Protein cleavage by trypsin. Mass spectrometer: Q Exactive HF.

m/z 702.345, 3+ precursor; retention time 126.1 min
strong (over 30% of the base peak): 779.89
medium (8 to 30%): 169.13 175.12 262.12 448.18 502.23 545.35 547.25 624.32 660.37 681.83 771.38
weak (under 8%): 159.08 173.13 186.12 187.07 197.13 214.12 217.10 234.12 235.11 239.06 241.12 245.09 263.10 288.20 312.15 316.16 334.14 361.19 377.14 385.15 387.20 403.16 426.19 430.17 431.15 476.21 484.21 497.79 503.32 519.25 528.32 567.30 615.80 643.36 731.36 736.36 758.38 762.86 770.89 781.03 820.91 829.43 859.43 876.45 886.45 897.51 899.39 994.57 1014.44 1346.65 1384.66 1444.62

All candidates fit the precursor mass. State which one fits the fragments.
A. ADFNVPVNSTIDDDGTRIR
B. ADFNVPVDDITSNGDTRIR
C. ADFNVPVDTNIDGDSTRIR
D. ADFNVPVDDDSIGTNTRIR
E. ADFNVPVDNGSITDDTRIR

Pick E, ADFNVPVDNGSITDDTRIR.

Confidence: 99%
Ions assigned: 175.12 (y(1)+), 288.20 (y(2)+), 545.35 (y(4)+), 660.37 (y(5)+), 876.45 (y(7)+), 567.30 (y(10)++), 624.32 (y(11)++), 681.83 (y(12)++), 731.36 (y(13)++), 779.89 (y(14)++), 829.43 (y(15)++), 886.45 (y(16)++), 187.07 (b(2)+), 334.14 (b(3)+), 448.18 (b(4)+), 547.25 (b(5)+), 528.32 (y(4)-NH3+), 758.38 (y(6)-NH3+), 859.43 (y(7)-NH3+), 615.80 (y(11)-NH3++), 770.89 (y(14)-H2O++), 771.38 (y(14)-NH3++), 820.91 (y(15)-NH3++), 430.17 (b(4)-H2O+), 431.15 (b(4)-NH3+), 159.08 (a(2)+), 519.25 (a(5)+), 169.13 (VP-CO internal), 186.12 (NV-CO internal), 197.13 (VP internal), 214.12 (NV internal), 234.12 (FN-CO internal), 235.11 (DF-CO internal), 262.12 (FN internal), 263.10 (DF internal), 312.15 (PVD internal), 361.19 (FNV internal), 377.14 (DFN internal), 426.19 (PVDN internal), 476.21 (DFNV internal)